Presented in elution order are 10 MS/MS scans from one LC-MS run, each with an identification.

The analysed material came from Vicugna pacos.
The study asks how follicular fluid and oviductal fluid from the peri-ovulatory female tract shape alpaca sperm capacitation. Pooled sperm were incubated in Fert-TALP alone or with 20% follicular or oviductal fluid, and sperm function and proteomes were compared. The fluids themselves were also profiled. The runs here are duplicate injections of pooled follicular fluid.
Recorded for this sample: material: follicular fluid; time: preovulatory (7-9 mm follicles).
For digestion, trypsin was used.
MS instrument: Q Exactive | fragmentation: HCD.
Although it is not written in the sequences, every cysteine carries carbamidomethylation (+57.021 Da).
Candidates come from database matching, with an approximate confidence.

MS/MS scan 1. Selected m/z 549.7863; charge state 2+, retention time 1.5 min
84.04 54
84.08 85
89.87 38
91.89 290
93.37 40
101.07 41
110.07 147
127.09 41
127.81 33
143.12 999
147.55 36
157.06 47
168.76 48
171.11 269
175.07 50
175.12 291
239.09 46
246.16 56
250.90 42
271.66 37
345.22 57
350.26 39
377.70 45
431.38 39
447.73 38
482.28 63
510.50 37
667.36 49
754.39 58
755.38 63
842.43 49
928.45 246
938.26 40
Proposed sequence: AVSSSGQHVAR
Probability correct: 99%
Modified residues: none | Formula: C44H75N17O16 | Neutral mass: 1097.558 Da | Residues the ladder does not order: A1-V2, G6-Q7
Assigned peaks: 143.12: a2+ | 175.12: y1+ | 171.11: b2+ | 928.45: y9+ | 110.07: Imm-H | 482.28: y4+ | 754.39: y7+ | 345.22: y3+ | 246.16: y2+ | 84.04: Imm-Q-NH3 | 175.07: internal SS | 667.36: y6+ | 157.06: internal SS-H2O | 377.70: y7++ | 101.07: Imm-Q

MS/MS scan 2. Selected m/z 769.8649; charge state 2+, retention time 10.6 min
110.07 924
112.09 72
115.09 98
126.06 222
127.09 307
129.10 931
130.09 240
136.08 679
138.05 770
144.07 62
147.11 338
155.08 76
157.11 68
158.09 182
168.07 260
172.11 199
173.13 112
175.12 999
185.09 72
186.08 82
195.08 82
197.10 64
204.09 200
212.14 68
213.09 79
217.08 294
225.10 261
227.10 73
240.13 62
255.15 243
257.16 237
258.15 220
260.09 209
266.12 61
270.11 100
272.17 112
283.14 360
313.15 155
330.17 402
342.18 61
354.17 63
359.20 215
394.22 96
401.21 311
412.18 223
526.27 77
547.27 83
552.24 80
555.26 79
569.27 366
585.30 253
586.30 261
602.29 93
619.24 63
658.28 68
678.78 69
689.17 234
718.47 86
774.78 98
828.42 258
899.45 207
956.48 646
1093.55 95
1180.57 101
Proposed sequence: GDSVSHGAGSVPESPR
Probability correct: 99%
Modified residues: none | Formula: C62H99N21O25 | Neutral mass: 1537.715 Da | Residues the ladder does not order: G1-S3, G9-V11, P12-E13
Assigned peaks: 175.12: y1+ | 110.07: Imm-H | 956.48: y10+ | 828.42: y8+ | 585.30: y5+ | 255.15: y2-NH3+ | 359.20: y3+ | 260.09: b3+ | 899.45: y9+ | 158.09: y1-NH3+ | 272.17: y2+ | 1180.57: y12+ | 1093.55: y11+ | 547.27: y11++ | 112.09: Imm-R-NH3 | 157.11: y1-H2O+ | 266.12: internal HGA | 342.18: y3-NH3+

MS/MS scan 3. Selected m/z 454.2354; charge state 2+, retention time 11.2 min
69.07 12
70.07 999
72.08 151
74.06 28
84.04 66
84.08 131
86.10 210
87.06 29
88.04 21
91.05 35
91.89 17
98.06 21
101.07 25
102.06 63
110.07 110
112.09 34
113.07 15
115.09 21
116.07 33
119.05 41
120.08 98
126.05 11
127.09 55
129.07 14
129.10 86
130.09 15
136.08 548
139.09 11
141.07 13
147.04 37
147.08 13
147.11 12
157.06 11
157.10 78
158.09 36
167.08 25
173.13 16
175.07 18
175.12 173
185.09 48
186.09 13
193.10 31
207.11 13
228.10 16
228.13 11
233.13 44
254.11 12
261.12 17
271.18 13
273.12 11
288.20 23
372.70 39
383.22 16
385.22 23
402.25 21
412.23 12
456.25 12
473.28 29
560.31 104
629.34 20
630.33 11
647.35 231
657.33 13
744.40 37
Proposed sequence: YPSSANLR
Probability correct: 99%
Modified residues: none | Formula: C39H62N12O13 | Neutral mass: 906.456 Da | Residues the ladder does not order: none
Assigned peaks: 70.07: Imm-P | 136.08: Imm-Y | 647.35: y6+ | 86.10: Imm-L/I | 175.12: y1+ | 560.31: y5+ | 157.10: internal PS-CO | 185.09: internal PS | 233.13: a2+ | 372.70: y7++ | 744.40: y7+ | 158.09: y1-NH3+ | 112.09: Imm-R-NH3 | 473.28: y4+ | 87.06: Imm-N | 167.08: internal PS-H2O | 288.20: y2+ | 385.22: y3-NH3+ | 402.25: y3+ | 629.34: y6-H2O+ | 175.07: internal SS | 261.12: b2+ | 271.18: y2-NH3+ | 186.09: internal AN | 147.08: internal SS-CO | 456.25: y4-NH3+ | 273.12: internal SAN | 228.13: internal NL | 157.06: internal SS-H2O

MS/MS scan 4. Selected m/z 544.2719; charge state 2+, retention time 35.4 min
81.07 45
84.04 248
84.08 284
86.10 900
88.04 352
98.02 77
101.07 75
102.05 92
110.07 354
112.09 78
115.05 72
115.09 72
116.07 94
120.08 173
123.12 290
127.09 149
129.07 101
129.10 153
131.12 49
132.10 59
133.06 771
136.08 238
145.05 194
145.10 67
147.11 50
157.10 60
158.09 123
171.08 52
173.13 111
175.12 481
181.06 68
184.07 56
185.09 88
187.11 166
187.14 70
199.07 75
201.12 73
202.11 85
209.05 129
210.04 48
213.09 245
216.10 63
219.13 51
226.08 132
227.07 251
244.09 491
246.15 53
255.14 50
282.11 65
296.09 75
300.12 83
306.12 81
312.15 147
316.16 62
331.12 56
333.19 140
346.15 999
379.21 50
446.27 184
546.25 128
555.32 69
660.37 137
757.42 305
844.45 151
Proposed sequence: DQSPDVLSAR
Probability correct: 99%
Modified residues: none | Formula: C44H74N14O18 | Neutral mass: 1086.529 Da | Residues the ladder does not order: D1-Q2, D5-V6
Assigned peaks: 86.10: Imm-L/I | 244.09: b2+ | 175.12: y1+ | 88.04: a1+ | 757.42: y7+ | 227.07: b2-NH3+ | 84.04: Imm-Q-NH3 | 446.27: y4+ | 844.45: y8+ | 312.15: internal PDV | 333.19: y3+ | 660.37: y6+ | 226.08: b2-H2O+ | 158.09: y1-NH3+ | 300.12: internal SPD | 112.09: Imm-R-NH3 | 101.07: Imm-Q | 282.11: internal SPD-H2O | 216.10: a2+ | 316.16: y3-NH3+ | 331.12: b3+ | 246.15: y2+ | 379.21: y7++

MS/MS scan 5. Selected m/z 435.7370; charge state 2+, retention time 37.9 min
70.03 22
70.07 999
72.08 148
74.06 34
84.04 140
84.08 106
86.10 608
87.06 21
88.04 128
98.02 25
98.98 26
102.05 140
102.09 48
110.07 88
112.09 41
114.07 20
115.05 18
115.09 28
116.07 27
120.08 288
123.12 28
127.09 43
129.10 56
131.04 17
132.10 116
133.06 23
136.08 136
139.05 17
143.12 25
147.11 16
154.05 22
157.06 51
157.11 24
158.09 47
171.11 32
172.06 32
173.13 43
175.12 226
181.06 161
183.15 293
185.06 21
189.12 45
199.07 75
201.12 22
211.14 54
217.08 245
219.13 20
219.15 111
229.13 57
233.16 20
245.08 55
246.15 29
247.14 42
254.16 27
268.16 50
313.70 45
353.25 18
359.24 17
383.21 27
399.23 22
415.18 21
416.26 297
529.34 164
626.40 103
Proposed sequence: EDPIQLR
Probability correct: 85%
Other possibilities: another sequence or form, probability 15%
Modified residues: none | Formula: C37H63N11O13 | Neutral mass: 869.459 Da | Residues the ladder does not order: E1-D2, Q5-L6
Assigned peaks: 70.07: Imm-P | 86.10: Imm-L/I | 416.26: y3+ | 183.15: internal PI-CO | 217.08: a2+ | 175.12: y1+ | 529.34: y4+ | 84.04: Imm-E-H2O | 102.05: a1+ | 88.04: Imm-D | 626.40: y5+ | 245.08: b2+ | 211.14: internal PI | 158.09: y1-NH3+ | 313.70: y5++ | 112.09: Imm-R-NH3 | 157.11: y1-H2O+ | 399.23: y3-NH3+

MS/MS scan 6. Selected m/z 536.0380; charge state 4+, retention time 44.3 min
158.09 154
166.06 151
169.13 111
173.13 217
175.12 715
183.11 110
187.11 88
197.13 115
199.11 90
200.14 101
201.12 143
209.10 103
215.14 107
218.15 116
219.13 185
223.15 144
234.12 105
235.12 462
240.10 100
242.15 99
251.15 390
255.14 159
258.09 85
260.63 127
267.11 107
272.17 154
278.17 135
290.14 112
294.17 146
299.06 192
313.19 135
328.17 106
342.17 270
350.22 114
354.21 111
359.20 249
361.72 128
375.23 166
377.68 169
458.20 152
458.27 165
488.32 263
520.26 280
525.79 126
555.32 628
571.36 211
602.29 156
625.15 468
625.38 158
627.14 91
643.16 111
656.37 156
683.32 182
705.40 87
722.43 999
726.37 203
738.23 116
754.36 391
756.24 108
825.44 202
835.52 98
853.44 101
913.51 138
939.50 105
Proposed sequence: LQQVLHADSGPCLPHLLSR
Probability correct: 90%
Modified residues: only the fixed ones | Formula: C93H153N29O27S | Neutral mass: 2140.123 Da | Residues the ladder does not order: L1-Q2, Q3-C12, L17-S18
Assigned peaks: 722.43: y6+ | 175.12: y1+ | 488.32: y4+ | 375.23: y3+ | 625.38: y5+ | 158.09: y1-NH3+ | 313.19: y5++ | 361.72: y6++ | 350.22: internal VLH | 242.15: b2+ | 835.52: y7+ | 705.40: y6-NH3+

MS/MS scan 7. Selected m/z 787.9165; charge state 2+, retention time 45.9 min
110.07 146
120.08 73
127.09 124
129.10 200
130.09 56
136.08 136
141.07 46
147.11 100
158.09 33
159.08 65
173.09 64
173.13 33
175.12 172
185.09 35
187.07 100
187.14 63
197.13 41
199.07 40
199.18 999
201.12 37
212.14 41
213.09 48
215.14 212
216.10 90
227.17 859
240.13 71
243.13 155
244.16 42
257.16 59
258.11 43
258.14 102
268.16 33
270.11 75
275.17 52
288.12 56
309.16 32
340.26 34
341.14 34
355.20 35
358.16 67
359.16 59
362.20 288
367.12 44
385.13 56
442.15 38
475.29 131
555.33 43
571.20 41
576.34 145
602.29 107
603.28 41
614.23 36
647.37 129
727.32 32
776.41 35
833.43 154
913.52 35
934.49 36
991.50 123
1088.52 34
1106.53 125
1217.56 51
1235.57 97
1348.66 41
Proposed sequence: ILIEDGTGEATLSQK
Probability correct: 99%
Modified residues: none | Formula: C67H115N17O26 | Neutral mass: 1573.818 Da | Residues the ladder does not order: none
Assigned peaks: 199.18: a2+ | 227.17: b2+ | 362.20: y3+ | 215.14: internal TL | 129.10: y1-H2O+ | 243.13: internal IE | 833.43: y8+ | 576.34: y5+ | 475.29: y4+ | 647.37: y6+ | 1106.53: y11+ | 991.50: y10+ | 258.14: y2-NH3+ | 187.07: internal GE | 147.11: y1+ | 1235.57: y12+ | 216.10: internal SQ | 270.11: internal TGE-H2O | 358.16: internal IED | 159.08: internal GT | 173.09: internal AT | 187.14: internal TL-CO | 359.16: internal TGEA | 257.16: y2-H2O+ | 288.12: internal TGE | 130.09: y1-NH3+ | 275.17: y2+ | 1217.56: y12-H2O+ | 141.07: internal GT-H2O | 258.11: internal GEA | 197.13: internal TL-H2O | 1348.66: y13+ | 201.12: internal LS | 934.49: y9+ | 776.41: y7+ | 1088.52: y11-H2O+ | 340.26: b3+ | 173.13: internal LS-CO

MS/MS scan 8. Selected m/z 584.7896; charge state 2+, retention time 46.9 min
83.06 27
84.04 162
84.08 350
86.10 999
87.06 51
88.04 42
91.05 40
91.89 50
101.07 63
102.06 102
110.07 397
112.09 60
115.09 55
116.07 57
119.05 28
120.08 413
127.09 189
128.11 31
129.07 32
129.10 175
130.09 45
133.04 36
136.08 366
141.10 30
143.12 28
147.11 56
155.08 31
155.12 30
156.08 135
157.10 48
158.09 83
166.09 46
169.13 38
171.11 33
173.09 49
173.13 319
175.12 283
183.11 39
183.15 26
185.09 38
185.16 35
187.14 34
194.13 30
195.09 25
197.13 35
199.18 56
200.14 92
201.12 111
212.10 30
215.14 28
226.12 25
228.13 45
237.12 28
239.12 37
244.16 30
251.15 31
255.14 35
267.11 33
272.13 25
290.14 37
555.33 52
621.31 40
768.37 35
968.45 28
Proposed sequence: SIEAFGQFGGR
Probability correct: 90%
Modified residues: none | Formula: C52H77N15O16 | Neutral mass: 1167.565 Da | Residues the ladder does not order: S1-I2, E3-A4, G6-G10
Assigned peaks: 86.10: Imm-L/I | 120.08: Imm-F | 173.13: a2+ | 175.12: y1+ | 84.04: Imm-E-H2O | 201.12: b2+ | 102.06: Imm-E | 158.09: y1-NH3+ | 101.07: Imm-Q | 112.09: Imm-R-NH3 | 621.31: y6+ | 183.11: b2-H2O+ | 768.37: y7+ | 968.45: y9+ | 272.13: y3-NH3+

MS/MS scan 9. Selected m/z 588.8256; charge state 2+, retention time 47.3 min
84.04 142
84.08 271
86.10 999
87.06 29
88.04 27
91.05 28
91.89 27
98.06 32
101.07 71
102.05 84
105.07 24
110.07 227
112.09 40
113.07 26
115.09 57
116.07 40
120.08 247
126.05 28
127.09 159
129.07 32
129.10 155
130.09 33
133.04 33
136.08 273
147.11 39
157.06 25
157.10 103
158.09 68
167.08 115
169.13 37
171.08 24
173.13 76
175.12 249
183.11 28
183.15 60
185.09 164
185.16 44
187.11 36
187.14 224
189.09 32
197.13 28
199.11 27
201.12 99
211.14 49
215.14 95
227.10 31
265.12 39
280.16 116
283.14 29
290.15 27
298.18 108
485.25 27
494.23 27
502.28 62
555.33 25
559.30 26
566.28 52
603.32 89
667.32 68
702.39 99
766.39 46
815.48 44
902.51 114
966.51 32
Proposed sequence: IPSLVTPM[+15.9949]FR
Probability correct: 98%
Modified residues: oxidation on M8 | Formula: C54H89N13O14S | Neutral mass: 1175.637 Da | Residues the ladder does not order: I1-P2, P7-F9
Assigned peaks: 86.10: Imm-L/I | 175.12: y1+ | 120.08: Imm-F | 280.16: b3-H2O+ | 902.51: y8-CH4SO+ | 298.18: b3+ | 702.39: y6-CH4SO+ | 603.32: y5-CH4SO+ | 158.09: y1-NH3+ | 667.32: y5+ | 502.28: y4-CH4SO+ | 183.15: a2+ | 566.28: y4+ | 211.14: b2+ | 766.39: y6+ | 815.48: y7-CH4SO+ | 112.09: Imm-R-NH3 | 966.51: y8+

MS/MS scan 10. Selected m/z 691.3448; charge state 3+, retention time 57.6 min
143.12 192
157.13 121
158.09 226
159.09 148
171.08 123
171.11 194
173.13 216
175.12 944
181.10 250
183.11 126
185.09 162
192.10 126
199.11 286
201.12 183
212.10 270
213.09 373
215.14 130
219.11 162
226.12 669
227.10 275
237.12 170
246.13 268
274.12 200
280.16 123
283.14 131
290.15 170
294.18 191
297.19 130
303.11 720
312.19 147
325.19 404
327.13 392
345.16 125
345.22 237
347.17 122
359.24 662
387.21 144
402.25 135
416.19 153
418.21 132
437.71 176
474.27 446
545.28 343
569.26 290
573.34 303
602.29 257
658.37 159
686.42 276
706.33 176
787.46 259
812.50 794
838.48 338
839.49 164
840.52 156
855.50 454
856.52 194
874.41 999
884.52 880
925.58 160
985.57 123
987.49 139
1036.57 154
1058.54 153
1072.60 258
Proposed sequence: GIPDNLDAAFALPAHSYSGR
Probability correct: 90%
Modified residues: none | Formula: C92H138N26O29 | Neutral mass: 2071.013 Da | Residues the ladder does not order: G1-I2, P3-F10, P13-A14, S16-G19
Assigned peaks: 874.41: y8+ | 175.12: y1+ | 327.13: internal PDN | 569.26: y5+ | 158.09: y1-NH3+ | 171.11: b2+ | 143.12: a2+ | 706.33: y6+ | 437.71: y8++ | 290.15: internal AAF | 1058.54: y10+ | 987.49: y9+